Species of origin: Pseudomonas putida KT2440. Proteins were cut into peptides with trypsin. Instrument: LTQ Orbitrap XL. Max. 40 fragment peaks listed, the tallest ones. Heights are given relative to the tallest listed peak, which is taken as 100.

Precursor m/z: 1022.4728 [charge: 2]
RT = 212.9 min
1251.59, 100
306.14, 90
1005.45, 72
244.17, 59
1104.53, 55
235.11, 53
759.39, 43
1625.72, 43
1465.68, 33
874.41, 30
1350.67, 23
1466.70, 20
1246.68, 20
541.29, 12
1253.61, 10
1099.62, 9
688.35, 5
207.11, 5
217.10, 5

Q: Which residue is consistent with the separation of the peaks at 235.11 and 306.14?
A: They sit 71.03 apart, and that matches alanine (A) (residue mass 71.04).

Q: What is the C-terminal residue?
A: Arginine, R.

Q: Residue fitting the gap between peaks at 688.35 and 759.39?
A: The spacing of 71.04 matches alanine (A), whose residue mass is 71.04.

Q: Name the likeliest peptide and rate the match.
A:
1. YAALC(cam)DVFVMDAFGTAHR, 0.99

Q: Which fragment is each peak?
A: a2 207.11 | b2-H2O 217.10 | b2 235.11 | b3 306.14 | y5 541.29 | y6 688.35 | y7 759.39 | y8 874.41 | y9 1005.45 | y10 1104.53 | y11 1251.59 | y12 1350.67 | y13 1465.68 | y14 1625.72

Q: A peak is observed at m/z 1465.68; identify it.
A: The m/z 1465.68 peak is y13, meaning the last 13 residues (DVFVMDAFGTAHR), charge 1+.

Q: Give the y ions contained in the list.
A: y5, y6, y7, y8, y9, y10, y11, y12, y13 and y14.